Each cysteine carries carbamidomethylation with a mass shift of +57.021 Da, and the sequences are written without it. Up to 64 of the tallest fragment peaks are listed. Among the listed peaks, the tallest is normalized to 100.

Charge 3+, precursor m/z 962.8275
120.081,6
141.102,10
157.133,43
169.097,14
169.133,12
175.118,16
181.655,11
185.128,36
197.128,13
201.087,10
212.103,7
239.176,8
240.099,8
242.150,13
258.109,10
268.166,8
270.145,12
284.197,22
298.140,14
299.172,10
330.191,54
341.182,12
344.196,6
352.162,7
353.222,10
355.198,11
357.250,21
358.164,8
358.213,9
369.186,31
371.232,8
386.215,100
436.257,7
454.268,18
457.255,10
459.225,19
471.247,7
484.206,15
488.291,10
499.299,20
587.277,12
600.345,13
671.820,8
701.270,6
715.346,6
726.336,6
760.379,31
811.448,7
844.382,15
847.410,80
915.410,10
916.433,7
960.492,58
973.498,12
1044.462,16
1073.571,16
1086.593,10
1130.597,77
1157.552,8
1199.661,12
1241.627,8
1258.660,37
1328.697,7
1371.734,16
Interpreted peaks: Imm-F at 120.081 | a2 at 157.133 | int. PV-CO at 169.133 | y1 at 175.118 | b2 at 185.128 | int. PV at 197.128 | int. EA at 201.087 | int. PN at 212.103 | int. QE-H2O at 240.099 | int. LQ at 242.150 | int. QE at 258.109 | b3 at 284.197 | int. LQG at 299.172 | int. PVF at 344.196 | b4-H2O at 353.222 | y3-NH3 at 369.186 | b4 at 371.232 | y3 at 386.215 | b5-H2O at 454.268 | int. PVFD at 459.225 | y4 at 499.299 | y5 at 600.345 | y6 at 760.379 | y7 at 847.410 | y8 at 960.492 | y9 at 1073.571 | y10 at 1130.597 | y11-NH3 at 1241.627 | y11 at 1258.660 | y12 at 1371.734
Possible peptides: {"AIVSTPVFDGAQEAELQGLLSCTLPNR": "near certain"}
Modified residues: only the fixed ones; Molecular formula: C125H204N34O42S; Theoretical neutral mass: 2885.4593 Da; Precursor error: +0.5 ppm; Share of listed intensity explained: 66%; Backbone bonds with an ion: 14 of 26; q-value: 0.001; Source protein: DNA-directed RNA polymerase subunit beta (rpoB, P9WGY9); Protein positions: 970-996; Organism: Mycobacterium tuberculosis; Specificity: one end was not made by the enzyme

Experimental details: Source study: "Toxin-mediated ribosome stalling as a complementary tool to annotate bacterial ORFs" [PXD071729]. Origin (species): Mycobacterium tuberculosis H37Rv. Digestion: trypsin. The mass spectrometer used for acquisition was Orbitrap Eclipse.